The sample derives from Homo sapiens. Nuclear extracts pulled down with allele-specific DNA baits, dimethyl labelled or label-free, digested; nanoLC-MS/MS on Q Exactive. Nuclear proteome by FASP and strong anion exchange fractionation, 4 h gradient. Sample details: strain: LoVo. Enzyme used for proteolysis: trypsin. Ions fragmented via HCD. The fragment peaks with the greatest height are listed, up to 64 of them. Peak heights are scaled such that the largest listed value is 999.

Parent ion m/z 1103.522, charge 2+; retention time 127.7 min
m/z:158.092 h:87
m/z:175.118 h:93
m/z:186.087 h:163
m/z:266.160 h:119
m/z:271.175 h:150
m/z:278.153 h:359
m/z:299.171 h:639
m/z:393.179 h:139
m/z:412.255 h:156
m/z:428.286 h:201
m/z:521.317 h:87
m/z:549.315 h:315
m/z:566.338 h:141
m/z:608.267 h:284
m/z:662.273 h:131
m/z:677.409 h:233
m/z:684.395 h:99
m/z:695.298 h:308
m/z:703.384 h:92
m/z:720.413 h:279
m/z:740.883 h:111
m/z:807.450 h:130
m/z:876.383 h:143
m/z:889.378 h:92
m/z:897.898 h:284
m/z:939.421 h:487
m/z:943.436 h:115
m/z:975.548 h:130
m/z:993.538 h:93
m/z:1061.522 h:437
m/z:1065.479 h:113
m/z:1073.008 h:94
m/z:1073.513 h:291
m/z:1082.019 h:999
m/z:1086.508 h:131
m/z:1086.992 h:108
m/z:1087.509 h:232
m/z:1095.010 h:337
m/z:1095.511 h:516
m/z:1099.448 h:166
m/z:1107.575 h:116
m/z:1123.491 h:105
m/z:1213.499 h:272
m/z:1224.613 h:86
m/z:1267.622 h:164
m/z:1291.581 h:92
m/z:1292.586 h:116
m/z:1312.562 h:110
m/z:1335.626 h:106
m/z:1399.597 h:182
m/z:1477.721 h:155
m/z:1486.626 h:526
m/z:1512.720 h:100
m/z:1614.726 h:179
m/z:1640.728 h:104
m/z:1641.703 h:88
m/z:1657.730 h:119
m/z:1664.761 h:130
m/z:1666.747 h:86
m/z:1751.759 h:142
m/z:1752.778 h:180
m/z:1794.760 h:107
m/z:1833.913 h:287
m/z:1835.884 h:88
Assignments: 278.15 (y2 +MK), 393.18 (y3 +D), 608.27 (y5 +SQ), 695.30 (y6 +S), 939.42 (y8 +PF), 1099.45 (y9 +C(cam)), 1213.50 (y10 +N), 1312.56 (y11 +V), 1399.60 (y12 +S), 1486.63 (y13 +S), 1657.73 (y14 +K(carb)), 897.90 (y15 2+ +H), 186.09 (b2 +NA), 299.17 (b3 +L), 412.26 (b4 +I), 549.32 (b5 +H), 720.41 (b6 +K(carb)), 807.45 (b7 +S), 993.54 (b9 +SV), 1107.58 (b10 +N), 1267.62 (b11 +C(cam)), 889.38 (y15-NH3 2+), 703.38 (b6-NH3), 975.55 (b9-H2O), 158.09 (a2), 271.18 (a3), 521.32 (a5), 1095.01 (p-NH3 2+), 662.27 (int. PFSSQD), 1095.51 (p-NH3 2+ isotope)
Rank 1: NALIHK(carb)SSVNC(cam)PFSSQDMK, probability 99%
Modified residues: carbamylation on K6 and carbamidomethylation on C11; Explained intensity: 54%; Cleavages seen: 14 of 18; Source protein: ATP-dependent RNA helicase A (DHX9, Q08211); Residues: 1019-1037; Protein's organism: Homo sapiens; Residues the ladder does not order: N1-A2, P12-F13, S15-Q16, M18-K19